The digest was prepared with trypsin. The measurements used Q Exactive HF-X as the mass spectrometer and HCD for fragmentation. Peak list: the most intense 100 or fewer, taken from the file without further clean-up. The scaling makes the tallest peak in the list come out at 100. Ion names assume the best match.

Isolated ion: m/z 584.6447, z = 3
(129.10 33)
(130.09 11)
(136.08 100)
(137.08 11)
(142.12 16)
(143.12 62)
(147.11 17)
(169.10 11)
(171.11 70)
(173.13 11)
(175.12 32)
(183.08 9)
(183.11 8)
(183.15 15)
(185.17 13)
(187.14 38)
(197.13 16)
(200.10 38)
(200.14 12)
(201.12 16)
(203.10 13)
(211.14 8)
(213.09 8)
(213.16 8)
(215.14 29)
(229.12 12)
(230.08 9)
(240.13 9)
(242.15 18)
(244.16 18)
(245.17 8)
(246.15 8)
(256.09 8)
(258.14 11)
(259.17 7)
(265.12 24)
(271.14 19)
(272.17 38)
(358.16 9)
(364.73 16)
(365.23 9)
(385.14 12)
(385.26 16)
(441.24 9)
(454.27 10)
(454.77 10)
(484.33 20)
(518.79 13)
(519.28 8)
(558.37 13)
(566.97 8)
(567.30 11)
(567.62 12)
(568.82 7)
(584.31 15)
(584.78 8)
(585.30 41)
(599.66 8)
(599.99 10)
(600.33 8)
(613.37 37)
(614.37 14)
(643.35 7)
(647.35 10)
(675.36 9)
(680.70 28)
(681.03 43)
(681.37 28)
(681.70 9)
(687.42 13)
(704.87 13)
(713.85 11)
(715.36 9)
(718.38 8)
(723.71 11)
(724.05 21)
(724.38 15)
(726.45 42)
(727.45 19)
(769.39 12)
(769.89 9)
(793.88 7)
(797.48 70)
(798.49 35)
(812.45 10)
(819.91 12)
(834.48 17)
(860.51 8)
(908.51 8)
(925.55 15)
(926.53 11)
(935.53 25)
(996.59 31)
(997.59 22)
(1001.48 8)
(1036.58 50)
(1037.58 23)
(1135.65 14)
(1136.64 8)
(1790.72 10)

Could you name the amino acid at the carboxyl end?
It is arginine (R).

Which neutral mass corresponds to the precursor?
A neutral mass of 1750.912 Da follows from (m/z − 1.00728) × 3.

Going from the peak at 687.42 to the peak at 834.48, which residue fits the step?
Subtraction gives 147.06, which matches the residue mass of phenylalanine (F) (147.07).

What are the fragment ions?
y1 = 175.12, y2 = 246.15, y5 = 558.37, y6 = 687.42, y7 = 834.48, y8 = 935.53, y9 = 1036.58, y9++ = 518.79, y10 = 1135.65, y12++ = 647.35, y13++ = 704.87, y14++ = 769.39, y15++ = 819.91, b2 = 215.14, b2-H2O = 197.13, a2 = 187.14, int SAV-H2O = 240.13, int SAV = 258.14, y14++ M+1 = 769.89, y9 M+1 = 1037.58

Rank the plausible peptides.
ITEDSAVTTFEALKAR
Reliability: 99%
Probable co-eluting peptide: AVAQALEVIPR, 2+, precursor 583.85. Ions: b2 = 171.11, b3 = 242.15, y2 = 272.17, y3 = 385.26, b5 = 441.24, y4 = 484.33, y5 = 613.37, y6 = 726.45, y7 = 797.48, y9 = 996.59